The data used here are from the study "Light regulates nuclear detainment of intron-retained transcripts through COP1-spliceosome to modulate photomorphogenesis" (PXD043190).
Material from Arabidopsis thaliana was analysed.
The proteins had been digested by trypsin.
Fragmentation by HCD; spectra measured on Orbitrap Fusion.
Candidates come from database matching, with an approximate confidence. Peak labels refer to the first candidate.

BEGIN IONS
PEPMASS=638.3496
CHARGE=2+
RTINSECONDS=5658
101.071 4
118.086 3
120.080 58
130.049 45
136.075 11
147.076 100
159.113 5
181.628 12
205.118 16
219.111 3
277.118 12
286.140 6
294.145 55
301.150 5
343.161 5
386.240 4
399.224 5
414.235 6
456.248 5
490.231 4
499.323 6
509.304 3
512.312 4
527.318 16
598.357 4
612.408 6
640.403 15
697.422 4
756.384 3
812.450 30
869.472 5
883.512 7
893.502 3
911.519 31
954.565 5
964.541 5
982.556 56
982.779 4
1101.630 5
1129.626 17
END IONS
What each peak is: 147.08 (y1 +Q), 294.15 (y2 +F), 301.15 (b3 +KGD), 414.24 (b4 +L), 527.32 (b5 +L), 640.40 (b6 +L), 697.42 (b7 +G), 812.45 (b8 +D), 911.52 (b9 +V), 982.56 (b10 +A), 1129.63 (b11 +F), 130.05 (y1-NH3), 277.12 (y2-NH3), 509.30 (b5-H2O), 893.50 (b9-H2O), 964.54 (b10-H2O), 386.24 (a4), 499.32 (a5), 612.41 (a6), 954.57 (a10), 1101.63 (a11), 219.11 (AF internal), 286.14 (GDL internal), 343.16 (GDVA internal), 399.22 (GDLL internal), 101.07 (imm(Q)), 120.08 (imm(F))
Leading candidate: KGDLLLGDVAFQ
How sure: confident
Modified residues: none
Formula: C58H94N14O18
Calculated monoisotopic mass: 1274.6871 Da
Error: -1.9 ppm
Explained intensity: 86%
Backbone bonds with an ion: 9 of 11
Cleavage: one end was not made by the enzyme